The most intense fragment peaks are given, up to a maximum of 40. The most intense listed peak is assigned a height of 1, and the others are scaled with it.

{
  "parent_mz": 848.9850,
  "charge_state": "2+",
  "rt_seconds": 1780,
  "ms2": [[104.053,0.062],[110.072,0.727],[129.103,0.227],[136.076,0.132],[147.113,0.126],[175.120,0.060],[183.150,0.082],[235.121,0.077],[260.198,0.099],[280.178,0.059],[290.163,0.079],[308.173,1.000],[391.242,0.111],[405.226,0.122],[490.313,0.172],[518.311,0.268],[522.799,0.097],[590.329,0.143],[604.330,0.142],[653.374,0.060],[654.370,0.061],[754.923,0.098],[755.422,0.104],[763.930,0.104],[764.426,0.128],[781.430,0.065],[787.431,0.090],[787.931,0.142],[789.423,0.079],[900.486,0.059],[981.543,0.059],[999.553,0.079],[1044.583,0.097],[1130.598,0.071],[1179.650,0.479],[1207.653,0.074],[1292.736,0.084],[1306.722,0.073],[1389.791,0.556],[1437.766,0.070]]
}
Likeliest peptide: IGHPLPTSIQYVMIK (0.99)
Elemental formula: C79H129N19O20S
Error: +10.2 ppm
Explained intensity: 89%
Bond coverage: 11 of 14
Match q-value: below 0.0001
Source protein: Conserved hypothetical Archael protein (MMP1260, Q6LXT7)
Residues: 171-185
Protein's organism: Methanococcus maripaludis
Order taken from the database: I1-G2, P6-T7, S8-I9
Ion assignments: 308.17 = b3; 110.07 = immonium H; 1389.79 = y12; 1179.65 = y10; 518.31 = b5; 129.10 = y1-H2O; 490.31 = y4; 590.33 = y10++; 604.33 = b11++; 136.08 = immonium Y; 764.43 = y13++ isotope; 147.11 = y1; 405.23 = b4; 391.24 = y3; 755.42 = y13-NH3++; 763.93 = y13++; 260.20 = y2; 754.92 = y13-H2O++; 522.80 = b10++; 1044.58 = b10; 1292.74 = y11; 290.16 = b3-H2O; 235.12 = HP internal; 1207.65 = b11; 1306.72 = b12; 1437.77 = b13; 781.43 = y6; 104.05 = immonium M; 653.37 = y5; 280.18 = a3; 981.54 = y8

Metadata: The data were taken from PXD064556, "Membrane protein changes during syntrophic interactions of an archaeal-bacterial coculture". The study covers Nitratidesulfovibrio vulgaris str. Hildenborough and Methanococcus maripaludis S2. Experimental condition: material: whole cells; medium: CCMA medium, anaerobic, 37 °C; time: stationary phase. The sample was digested using trypsin. Setup: Orbitrap Exploris 480, HCD.